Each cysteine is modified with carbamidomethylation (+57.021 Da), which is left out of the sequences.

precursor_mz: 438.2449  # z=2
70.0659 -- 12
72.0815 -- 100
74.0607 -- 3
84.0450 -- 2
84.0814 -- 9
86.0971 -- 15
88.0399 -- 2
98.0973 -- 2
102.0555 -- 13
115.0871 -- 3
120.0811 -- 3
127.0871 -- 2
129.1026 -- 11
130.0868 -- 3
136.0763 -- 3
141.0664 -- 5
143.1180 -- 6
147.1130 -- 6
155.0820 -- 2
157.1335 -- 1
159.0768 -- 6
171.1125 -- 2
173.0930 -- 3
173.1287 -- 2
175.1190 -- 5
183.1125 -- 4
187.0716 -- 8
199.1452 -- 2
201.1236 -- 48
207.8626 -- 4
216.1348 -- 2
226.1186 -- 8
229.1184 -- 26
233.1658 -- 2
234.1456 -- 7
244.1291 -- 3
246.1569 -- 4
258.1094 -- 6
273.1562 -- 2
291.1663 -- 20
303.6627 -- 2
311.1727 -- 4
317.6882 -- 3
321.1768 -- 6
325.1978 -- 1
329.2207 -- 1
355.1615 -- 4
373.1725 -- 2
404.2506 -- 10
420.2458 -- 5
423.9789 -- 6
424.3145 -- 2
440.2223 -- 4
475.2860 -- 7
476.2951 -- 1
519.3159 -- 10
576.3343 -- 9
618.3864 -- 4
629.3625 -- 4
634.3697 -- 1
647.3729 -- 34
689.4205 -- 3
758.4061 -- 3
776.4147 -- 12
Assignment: VEATAIGSK (99%)
Elemental formula: C37H66N10O14
Precursor error: -0.9 ppm
Share of listed intensity explained: 73%
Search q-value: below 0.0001
Measured neutral mass: 874.475 Da
Stretches of unproven order: none
Annotation:
m/z 147.1130: y(1)+
m/z 234.1456: y(2)+
m/z 291.1663: y(3)+
m/z 404.2506: y(4)+
m/z 475.2860: y(5)+
m/z 576.3343: y(6)+
m/z 647.3729: y(7)+
m/z 776.4147: y(8)+
m/z 229.1184: b(2)+
m/z 129.1026: y(1)-H2O+
m/z 130.0868: y(1)-NH3+
m/z 216.1348: y(2)-H2O+
m/z 273.1562: y(3)-H2O+
m/z 629.3625: y(7)-H2O+
m/z 758.4061: y(8)-H2O+
m/z 201.1236: a(2)+
m/z 143.1180: int(IG-CO)
m/z 155.0820: int(AT-H2O)
m/z 171.1125: int(IG)
m/z 173.0930: int(AT)
m/z 226.1186: int(ATA-H2O)
m/z 244.1291: int(ATA)
m/z 373.1725: int(EATA)
m/z 72.0815: imm(V)
m/z 74.0607: imm(T)
m/z 84.0450: imm(E-H2O)
m/z 84.0814: imm(K-NH3)
m/z 86.0971: imm(L/I)
m/z 102.0555: imm(E)

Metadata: The origin of the sample is Burkholderia sp. H5.7(2011). The sample: strain: SRS-46; genome: SAMN08567954; material: cells; treatment: untreated (no uranium); dose: 0 µM uranium; time: 1 day; medium: 4 M medium with 0.04% yeast extract. Proteins were digested with trypsin. Acquisition was done on Q Exactive.